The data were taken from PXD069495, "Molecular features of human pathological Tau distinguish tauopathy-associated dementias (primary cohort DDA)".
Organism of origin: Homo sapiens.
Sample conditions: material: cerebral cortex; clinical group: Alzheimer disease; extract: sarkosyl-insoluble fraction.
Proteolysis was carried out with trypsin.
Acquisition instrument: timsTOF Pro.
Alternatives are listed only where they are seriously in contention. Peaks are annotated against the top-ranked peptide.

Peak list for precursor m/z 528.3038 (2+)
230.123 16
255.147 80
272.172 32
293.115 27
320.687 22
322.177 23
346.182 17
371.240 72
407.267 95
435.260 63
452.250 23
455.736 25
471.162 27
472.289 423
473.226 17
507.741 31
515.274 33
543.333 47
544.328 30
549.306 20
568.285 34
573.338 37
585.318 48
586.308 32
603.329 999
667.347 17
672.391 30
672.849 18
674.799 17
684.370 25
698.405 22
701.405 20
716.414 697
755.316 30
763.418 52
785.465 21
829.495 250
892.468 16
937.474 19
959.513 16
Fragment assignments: 255.147 [y2-17], 272.172 [y2], 322.177 [b3-18], 346.182 [internal IMT], 371.240 [y3], 435.260 [b4-18], 472.289 [y4], 585.318 [y5-18], 586.308 [y5-17], 603.329 [y5], 667.347 [b6-18], 698.405 [y6-18], 716.414 [y6], 829.495 [y7]
Match: EPIIMTVPR - 0.99
Mods: none
Chemical formula: C47H82N12O13S
Theoretical neutral mass: 1054.5845 Da
Precursor mass error: +8.1 ppm
Matched intensity: 79%
Neutral mass: 1054.593 Da
Peptide ends: one end was not made by the enzyme